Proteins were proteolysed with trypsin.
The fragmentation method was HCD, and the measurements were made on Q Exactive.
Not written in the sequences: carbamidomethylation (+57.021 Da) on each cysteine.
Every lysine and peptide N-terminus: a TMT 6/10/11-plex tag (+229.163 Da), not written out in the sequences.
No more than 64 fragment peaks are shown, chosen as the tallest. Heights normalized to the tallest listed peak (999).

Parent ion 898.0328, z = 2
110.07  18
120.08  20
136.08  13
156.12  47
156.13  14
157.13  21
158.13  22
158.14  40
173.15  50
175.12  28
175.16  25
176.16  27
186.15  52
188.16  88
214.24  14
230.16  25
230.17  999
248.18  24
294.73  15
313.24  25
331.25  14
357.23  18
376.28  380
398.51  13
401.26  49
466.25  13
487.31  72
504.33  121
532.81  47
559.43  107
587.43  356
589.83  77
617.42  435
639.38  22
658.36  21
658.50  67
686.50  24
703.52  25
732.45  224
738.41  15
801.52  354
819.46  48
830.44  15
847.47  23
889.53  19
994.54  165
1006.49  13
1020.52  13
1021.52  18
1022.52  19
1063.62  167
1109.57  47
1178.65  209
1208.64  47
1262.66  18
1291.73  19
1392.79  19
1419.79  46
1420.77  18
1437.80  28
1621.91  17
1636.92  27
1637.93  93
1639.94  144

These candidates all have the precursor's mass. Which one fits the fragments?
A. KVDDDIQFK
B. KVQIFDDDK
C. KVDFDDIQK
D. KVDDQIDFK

C, i.e. KVDFDDIQK. Match counts for b and y ions: 8 for A, 6 for B, 16 for C and 8 for D.

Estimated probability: 99%
Annotation: immonium F (120.08), cleaved tag (230.17), y1 (376.28), y2-NH3 (487.31), y2 (504.33), a1 (559.43), b1 (587.43), b6^2 (589.83), y3 (617.42), a2 (658.50), b2 (686.50), y4 (732.45), b3 (801.52), y5-NH3 (830.44), y5 (847.47), y6 (994.54), b5 (1063.62), y7 (1109.57), b6 (1178.65), y8 (1208.64), b7 (1291.73), b8 (1419.79)